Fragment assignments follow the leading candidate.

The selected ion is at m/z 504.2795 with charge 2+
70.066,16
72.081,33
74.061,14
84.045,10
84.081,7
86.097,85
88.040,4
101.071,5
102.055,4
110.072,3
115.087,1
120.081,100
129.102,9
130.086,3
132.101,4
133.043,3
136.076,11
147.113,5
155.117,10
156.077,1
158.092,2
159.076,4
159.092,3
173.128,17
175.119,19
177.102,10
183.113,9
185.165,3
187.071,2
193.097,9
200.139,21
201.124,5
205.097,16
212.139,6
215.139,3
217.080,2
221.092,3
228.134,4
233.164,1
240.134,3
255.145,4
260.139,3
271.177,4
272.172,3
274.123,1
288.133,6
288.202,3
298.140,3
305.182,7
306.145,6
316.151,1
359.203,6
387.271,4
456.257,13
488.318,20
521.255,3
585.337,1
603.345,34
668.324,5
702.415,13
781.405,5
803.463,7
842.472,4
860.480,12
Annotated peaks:
Imm-V: 72.081
Imm-T: 74.061
Imm-L/I: 86.097
Imm-D: 88.040
Imm-F: 120.081
y1-NH3: 158.092
int GT: 159.076
int TV-CO: 173.128
y1: 175.119
a2: 177.102
int TV-H2O: 183.113
int TV: 201.124
b2: 205.097
int DT: 217.080
y2-NH3: 271.177
b3-H2O: 288.133
y2: 288.202
int TVD-H2O: 298.140
b3: 306.145
int TVD: 316.151
y3: 387.271
y4: 488.318
y5-H2O: 585.337
y5: 603.345
y6: 702.415
y7: 803.463
y8-H2O: 842.472
y8: 860.480
Possible peptides:
  FGTVDTVLR [99%]
Mods: none | Theoretical neutral mass: 1006.5447 Da | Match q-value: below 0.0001 | Protein's organism: Danio rerio | Measured neutral mass: 1006.544 Da
Likely also present: NLLFTDGTK, charge 2, m/z 504.77; its peaks: y1 147.113, b2 228.134, y3 305.182, y5 521.255, y6 668.324, y7 781.405

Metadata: Origin (species): Danio rerio. enzyme=trypsin. Run on Q Exactive.